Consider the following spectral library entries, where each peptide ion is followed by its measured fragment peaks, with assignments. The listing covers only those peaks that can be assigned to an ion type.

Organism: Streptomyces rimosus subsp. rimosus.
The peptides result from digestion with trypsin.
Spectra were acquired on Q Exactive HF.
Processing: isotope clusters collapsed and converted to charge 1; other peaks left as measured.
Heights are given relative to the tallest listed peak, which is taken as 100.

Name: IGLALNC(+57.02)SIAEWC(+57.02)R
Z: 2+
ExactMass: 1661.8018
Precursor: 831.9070
ions:
- [143.118, 8, "a2"]
- [157.134, 7, "LA-CO internal"]
- [159.091, 10, "immonium W"]
- [171.113, 22, "b2"]
- [175.119, 28, "y1"]
- [185.129, 12, "LA internal"]
- [242.150, 30, "GLA internal"]
- [284.197, 31, "b3"]
- [327.239, 19, "a4"]
- [335.149, 12, "y2"]
- [355.234, 26, "b4"]
- [521.229, 22, "y3"]
- [650.272, 19, "y4"]
- [721.309, 41, "y5"]
- [811.414, 7, "b8-H2O"]
- [834.392, 18, "y6"]
- [921.425, 44, "y7"]
- [924.491, 6, "b9-H2O"]
- [1081.455, 48, "y8"]
- [1178.470, 7, "y9-NH3"]
- [1195.500, 100, "y9"]
- [1308.585, 55, "y10"]
- [1379.626, 17, "y11"]
Certainty: confident

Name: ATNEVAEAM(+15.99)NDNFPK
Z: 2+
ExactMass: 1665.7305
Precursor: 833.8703
ions:
- [129.102, 20, "y1-H2O"]
- [147.113, 13, "y1"]
- [155.081, 12, "b2-H2O"]
- [226.156, 16, "y2-H2O"]
- [244.166, 58, "y2"]
- [269.127, 21, "b3-H2O"]
- [287.137, 18, "b3"]
- [325.154, 12, "NEV-H2O internal"]
- [343.163, 28, "NEV internal"]
- [345.144, 17, "TNE internal"]
- [388.187, 18, "a4"]
- [391.239, 15, "y3"]
- [416.178, 62, "b4"]
- [505.282, 19, "y4"]
- [734.358, 15, "y6"]
- [881.389, 15, "y7"]
- [888.428, 25, "y8-CH4SO"]
- [952.421, 37, "y8"]
- [1017.469, 27, "y9-CH4SO"]
- [1081.467, 31, "y9"]
- [1088.507, 60, "y10-CH4SO"]
- [1152.501, 100, "y10"]
- [1251.565, 24, "y11"]
Certainty: confident

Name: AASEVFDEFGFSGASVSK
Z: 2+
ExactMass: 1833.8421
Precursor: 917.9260
ions:
- [143.082, 15, "b2"]
- [147.113, 13, "y1"]
- [212.103, 19, "b3-H2O"]
- [230.114, 19, "b3"]
- [234.145, 24, "y2"]
- [316.150, 23, "SEV internal"]
- [341.146, 44, "b4-H2O"]
- [359.156, 43, "b4"]
- [420.247, 24, "y4"]
- [430.234, 16, "a5"]
- [440.217, 14, "b5-H2O"]
- [458.226, 15, "b5"]
- [548.304, 17, "y6"]
- [635.341, 33, "y7"]
- [782.406, 18, "y8"]
- [839.430, 69, "y9"]
- [986.496, 49, "y10"]
- [1097.524, 12, "y11-H2O"]
- [1115.542, 32, "y11"]
- [1377.638, 100, "y13"]
- [1476.702, 29, "y14"]
Certainty: confident

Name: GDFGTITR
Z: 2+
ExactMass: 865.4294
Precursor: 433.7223
ions:
- [74.061, 2, "immonium T"]
- [86.097, 100, "immonium L/I"]
- [112.087, 2, "immonium R-NH3"]
- [120.081, 79, "immonium F"]
- [145.061, 5, "a2"]
- [158.093, 3, "y1-NH3"]
- [173.056, 7, "b2"]
- [175.120, 20, "y1"]
- [187.145, 3, "TI-CO internal"]
- [197.129, 4, "TI-H2O internal"]
- [205.098, 3, "FG internal"]
- [215.140, 6, "TI internal"]
- [236.648, 2, "y4-H2O(2+)"]
- [259.142, 4, "y2-NH3"]
- [276.167, 6, "y2"]
- [338.694, 4, "y6-H2O(2+)"]
- [389.252, 12, "y3"]
- [490.301, 11, "y4"]
- [529.311, 16, "y5-H2O"]
- [547.322, 32, "y5"]
- [676.383, 3, "y6-H2O"]
- [694.390, 9, "y6"]
Certainty: confident